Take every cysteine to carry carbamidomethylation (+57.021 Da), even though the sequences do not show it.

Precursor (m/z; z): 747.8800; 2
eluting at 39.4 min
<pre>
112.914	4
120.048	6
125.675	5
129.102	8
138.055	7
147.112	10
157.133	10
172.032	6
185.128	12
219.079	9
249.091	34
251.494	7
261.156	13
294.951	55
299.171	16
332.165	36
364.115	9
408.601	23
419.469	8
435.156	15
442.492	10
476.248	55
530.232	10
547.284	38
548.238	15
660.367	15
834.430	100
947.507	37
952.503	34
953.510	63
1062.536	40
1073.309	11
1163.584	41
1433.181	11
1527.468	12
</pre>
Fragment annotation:
ion	m/z
y8	834.430
y4	476.248
y11	1163.584
y10	1062.536
y5	547.284
y9	947.507
b3	332.165
M[Oxidation]T internal	249.091
y6	660.367
b5	548.238
AM[Oxidation]TD internal	435.156
y2	261.156
b2	185.128
b5-H2O	530.232
a2	157.133
y1	147.112
M[Oxidation]TD internal	364.115
AM[Oxidation] internal	219.079
y1-H2O	129.102
Rank 1: LAM[Oxidation]TDISSLASQNK
Match probability: 0.90
Formula: C61H107N17O24S | Calculated mass: 1493.7396 Da | Intensity explained: 65% | Taxon: Homo sapiens | Residues whose order the peaks leave open: L1-A2, S11-Q12

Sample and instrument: Sampled organism(s): Homo sapiens. Ions fragmented via HCD.